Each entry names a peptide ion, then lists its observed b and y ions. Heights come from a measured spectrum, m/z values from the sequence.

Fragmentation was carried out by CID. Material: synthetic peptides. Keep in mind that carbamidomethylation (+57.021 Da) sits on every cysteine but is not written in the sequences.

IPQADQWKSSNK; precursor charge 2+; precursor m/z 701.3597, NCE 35
644.818: 100 "y11++"
1063.517: 11 "y9"
435.220: 10 "y4"
877.453: 10 "y7"
992.480: 8 "y8"
525.267: 7 "b5"
563.315: 6 "y5"
967.500: 6 "b8"
1191.575: 6 "y10"
749.394: 5 "y6"
596.291: 4 "y10++"
628.307: 4 "b11++"
839.405: 4 "b7"
653.325: 3 "b6"
348.188: 2 "y3"
410.240: 2 "b4"
1054.532: 2 "b9"
1141.564: 2 "b10"
339.203: 1 "b3"
571.285: 1 "b10++"
1255.607: 1 "b11"

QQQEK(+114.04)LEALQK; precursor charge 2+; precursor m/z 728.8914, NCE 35
459.293: 100 "y4"
701.419: 99 "y6"
588.335: 87 "y5"
388.255: 43 "y3"
943.557: 41 "y7"
275.171: 29 "y2"
1072.600: 25 "y8"
655.839: 24 "b10++"
600.833: 22 "y9++"
1200.658: 21 "y9"
591.809: 20 "b9++"
257.124: 17 "b2"
998.490: 11 "b7"
1182.611: 11 "b9"
499.749: 10 "b7++"
664.862: 9 "y10++"
869.448: 8 "b6"
1069.527: 8 "b8"
1310.670: 8 "b10"
514.226: 5 "b4"
536.803: 5 "y8++"
351.213: 4 "y6++"
472.282: 4 "y7++"
385.183: 3 "b3"
756.363: 3 "b5"
535.267: 2 "b8++"

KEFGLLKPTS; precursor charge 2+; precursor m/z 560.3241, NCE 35
816.498: 100 "b7"
304.150: 63 "y3"
862.503: 63 "y8"
688.403: 58 "b6"
991.546: 42 "y9"
432.245: 37 "y4"
507.803: 26 "b9++"
545.329: 26 "y5"
575.319: 21 "b5"
715.435: 16 "y7"
258.145: 11 "b2"
405.213: 11 "b3"
431.755: 11 "y8++"
457.279: 11 "b8++"

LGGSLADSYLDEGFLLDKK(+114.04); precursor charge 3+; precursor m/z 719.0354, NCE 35
864.410: 100 "b9"
1021.507: 71 "y18++"
701.346: 70 "b8"
617.362: 63 "y4"
992.997: 53 "y17++"
964.486: 43 "y16++"
504.278: 34 "y3"
730.446: 34 "y5"
934.536: 25 "y7"
920.970: 24 "y15++"
828.909: 23 "y13++"
771.396: 18 "y12++"
646.348: 17 "y10++"
389.251: 14 "y2"
614.314: 14 "b7"
877.514: 14 "y6"
589.806: 13 "y9++"
977.494: 13 "b10"
1278.585: 13 "b13"
428.250: 11 "b5"
499.287: 11 "b6"
261.156: 9 "y1"
315.166: 8 "b4"
467.771: 8 "y7++"
1425.653: 8 "b14"
727.880: 7 "y11++"
947.975: 7 "b18++"
365.727: 6 "y5++"
439.261: 6 "y6++"
1063.578: 6 "y8"
532.293: 5 "y8++"
1092.521: 5 "b11"
228.134: 3 "b3"
309.184: 3 "y4++"
1178.605: 3 "y9"
1221.563: 3 "b12"
252.642: 2 "y3++"
1291.689: 2 "y10"
1538.737: 2 "b15"

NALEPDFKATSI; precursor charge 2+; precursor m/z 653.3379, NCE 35
878.462: 100 "y8"
428.214: 40 "b4"
1007.504: 26 "y9"
299.171: 20 "b3"
560.798: 9 "y10++"
787.362: 7 "b7"
1120.589: 7 "y10"
439.735: 5 "y8++"
519.314: 5 "y5"
596.316: 3 "y11++"
666.382: 3 "y6"
544.275: 2 "b10++"
587.791: 2 "b11++"
915.457: 2 "b8"
986.494: 2 "b9"
391.219: 1 "y4"
493.751: 1 "b9++"
504.256: 1 "y9++"
640.294: 1 "b6"

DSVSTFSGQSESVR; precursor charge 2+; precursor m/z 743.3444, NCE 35
849.406: 100 "y8"
762.374: 61 "y7"
996.474: 59 "y9"
577.294: 39 "y5"
1184.554: 33 "y11"
1097.522: 24 "y10"
361.219: 20 "y3"
490.262: 19 "y4"
642.315: 18 "y12++"
592.781: 13 "y11++"
705.353: 13 "y6"
637.283: 11 "b6"
724.315: 11 "b7"
909.395: 11 "b9"
1125.469: 8 "b11"
389.167: 7 "b4"
302.135: 5 "b3"
1311.570: 5 "b13"
274.187: 4 "y2"
498.741: 3 "y9++"
549.265: 3 "y10++"
685.831: 3 "y13++"
1212.501: 3 "b12"
781.336: 2 "b8"

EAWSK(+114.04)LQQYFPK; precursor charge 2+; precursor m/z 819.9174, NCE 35
923.499: 100 "y7"
719.878: 82 "y10++"
1395.669: 80 "b10"
682.356: 66 "y5"
391.234: 65 "y3"
554.297: 50 "y4"
626.838: 49 "y9++"
244.166: 45 "y2"
1165.636: 34 "y8"
1252.668: 34 "y9"
1248.601: 33 "b9"
957.479: 24 "b7"
716.336: 22 "b5"
1085.537: 22 "b8"
755.396: 20 "y11++"
698.338: 18 "b10++"
583.322: 13 "y8++"
746.865: 12 "b11++"
829.420: 10 "b6"
387.166: 9 "b3"
474.198: 7 "b4"
1492.722: 3 "b11"
462.253: 2 "y7++"
624.804: 2 "b9++"
415.214: 1 "b6++"
543.272: 1 "b8++"
1438.748: 1 "y10"

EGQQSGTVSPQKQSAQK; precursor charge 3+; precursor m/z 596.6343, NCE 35
673.357: 100 "y13++"
629.841: 98 "y12++"
501.272: 67 "y9++"
737.386: 39 "y14++"
550.807: 28 "y10++"
457.756: 26 "y8++"
601.330: 4 "y11++"
561.299: 2 "y5"
801.416: 2 "y15++"